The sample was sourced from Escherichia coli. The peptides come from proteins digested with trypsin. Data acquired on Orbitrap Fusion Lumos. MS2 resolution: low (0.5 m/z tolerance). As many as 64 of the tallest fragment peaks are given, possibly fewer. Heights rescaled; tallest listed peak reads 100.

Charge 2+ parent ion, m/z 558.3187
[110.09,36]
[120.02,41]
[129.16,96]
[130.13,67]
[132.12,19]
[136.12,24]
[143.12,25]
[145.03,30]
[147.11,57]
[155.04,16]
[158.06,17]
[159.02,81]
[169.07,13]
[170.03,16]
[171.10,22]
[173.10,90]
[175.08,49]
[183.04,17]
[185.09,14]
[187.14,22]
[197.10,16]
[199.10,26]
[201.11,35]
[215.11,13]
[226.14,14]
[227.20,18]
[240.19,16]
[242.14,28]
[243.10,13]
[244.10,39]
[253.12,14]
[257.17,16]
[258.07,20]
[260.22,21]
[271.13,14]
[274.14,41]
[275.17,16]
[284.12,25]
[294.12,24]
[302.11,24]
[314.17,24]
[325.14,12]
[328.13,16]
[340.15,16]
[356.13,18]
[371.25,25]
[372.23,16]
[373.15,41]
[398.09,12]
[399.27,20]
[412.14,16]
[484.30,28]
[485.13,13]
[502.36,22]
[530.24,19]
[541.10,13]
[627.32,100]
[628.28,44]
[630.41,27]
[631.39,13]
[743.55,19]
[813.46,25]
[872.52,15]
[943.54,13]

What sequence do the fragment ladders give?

For precursor m/z 558.3187 and charge 2+: neutral mass 1114.623 Da.

y ladder (C-terminus first), start = water + proton (19.018):
y1 147.11: +128.09 = K/Q
y2 260.22: +113.11 = L/I
y4 502.36: +242.14 = a gap that may be E + L/I, or K/Q + N (this step gives no order)
y5 630.41: +128.05 = K/Q
y6 743.55: +113.14 = L/I
y7 872.52: +128.97 = E
y8 943.54: +71.02 = A
From the end of the y ladder to the whole peptide (MH+): 172.09 = a gap that may be A + T, or D + G (this step gives no order)

Reading from the N-terminal end, the b series starts at a proton (1.007):
b(n) 173.10: +172.09 = a gap that may be A + T, or D + G (this step gives no order)
b(n) 244.10: +71.00 = A
b(n) 373.15: +129.05 = E

Result: [172.09 Da]AEL(K/Q)[242.14 Da]L(K/Q), incomplete where a mass is shown. Any L could be I.

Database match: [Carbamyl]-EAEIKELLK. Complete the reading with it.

The gap of 172.09 is [Carbamyl]-E, calculated 172.048.
The gap of 242.14 is EL, calculated 242.127.
The whole peptide comes to 1114.623 Da, against 1114.623 measured.

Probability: 85%
Peak annotations: y1-H2O (129.16), b1 (173.10), y1 (147.11), b3 (373.15), b2 (244.10), a1 (145.03), y2-H2O (242.14), y4-H2O (484.30), y5 (630.41), y4 (502.36), y2 (260.22), y6 (743.55), y7 (872.52), b2-H2O (226.14), y8 (943.54), y5+i (631.39)